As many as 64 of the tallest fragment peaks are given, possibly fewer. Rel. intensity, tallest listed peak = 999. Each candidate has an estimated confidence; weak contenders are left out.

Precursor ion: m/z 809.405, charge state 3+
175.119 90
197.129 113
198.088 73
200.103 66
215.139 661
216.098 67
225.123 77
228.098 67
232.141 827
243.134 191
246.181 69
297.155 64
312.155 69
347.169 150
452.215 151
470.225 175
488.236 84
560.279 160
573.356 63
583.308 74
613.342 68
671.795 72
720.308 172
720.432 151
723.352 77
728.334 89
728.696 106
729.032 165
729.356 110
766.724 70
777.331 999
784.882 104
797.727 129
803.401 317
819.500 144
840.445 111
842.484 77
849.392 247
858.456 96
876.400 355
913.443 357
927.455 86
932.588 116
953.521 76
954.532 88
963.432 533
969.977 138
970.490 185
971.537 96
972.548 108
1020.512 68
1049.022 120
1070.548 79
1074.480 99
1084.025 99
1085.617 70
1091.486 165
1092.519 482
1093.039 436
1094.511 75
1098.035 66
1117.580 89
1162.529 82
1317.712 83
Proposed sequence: unidentified
Observed mass: 2425.193 Da

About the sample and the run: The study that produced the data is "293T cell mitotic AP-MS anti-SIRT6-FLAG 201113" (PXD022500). Organism of origin: Homo sapiens. Sample conditions: strain: HEK293T; material: cells; treatment: paclitaxel (mitotic arrest); time: mitosis; medium: DMEM with 10% fetal bovine serum; extract: anti-FLAG immunoprecipitation, in-gel digest. Proteolytic enzyme: trypsin. For these measurements the instrument was Q Exactive HF and fragmentation was done by HCD.